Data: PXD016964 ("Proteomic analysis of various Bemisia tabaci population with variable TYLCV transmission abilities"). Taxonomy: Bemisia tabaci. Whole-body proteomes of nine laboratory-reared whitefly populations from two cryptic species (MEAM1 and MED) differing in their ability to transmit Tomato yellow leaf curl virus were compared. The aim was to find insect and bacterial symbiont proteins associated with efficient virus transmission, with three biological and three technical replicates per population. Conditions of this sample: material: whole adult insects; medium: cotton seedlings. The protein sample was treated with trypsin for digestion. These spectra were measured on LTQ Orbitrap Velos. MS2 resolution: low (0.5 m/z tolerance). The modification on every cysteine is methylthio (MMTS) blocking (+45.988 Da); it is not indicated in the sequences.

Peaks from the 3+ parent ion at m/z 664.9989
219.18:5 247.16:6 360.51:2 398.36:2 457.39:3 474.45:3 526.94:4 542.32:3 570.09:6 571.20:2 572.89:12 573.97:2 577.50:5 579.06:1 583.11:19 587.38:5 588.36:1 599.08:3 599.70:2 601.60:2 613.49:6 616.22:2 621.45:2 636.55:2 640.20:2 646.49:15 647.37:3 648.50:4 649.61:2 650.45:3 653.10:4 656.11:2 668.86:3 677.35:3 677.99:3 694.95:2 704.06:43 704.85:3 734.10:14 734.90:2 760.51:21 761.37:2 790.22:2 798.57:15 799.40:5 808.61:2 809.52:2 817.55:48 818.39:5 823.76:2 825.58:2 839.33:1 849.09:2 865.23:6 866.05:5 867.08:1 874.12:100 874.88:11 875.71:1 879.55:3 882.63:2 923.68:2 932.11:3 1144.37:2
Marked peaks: a2 (219.18), b2 (247.16), y10²⁺ (572.89), y15³⁺ (583.11), b5 (587.38), b5 M+1 (588.36), y11²⁺ (646.49), b12²⁺ (653.10), y12²⁺ (704.06), y13²⁺ (760.51), y14²⁺ (817.55), y15²⁺ (874.12), y16²⁺ (923.68), y10 (1144.37)
Putative peptide: FVINLDFPGATEDYVHR, 0.99
Modified residues: none; Precursor error: +0.4 ppm; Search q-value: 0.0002; From protein: RNA helicase (BEMITA_LOCUS7577, A0A9P0CBT6); Residues: 420-436; Observed mass: 1991.975 Da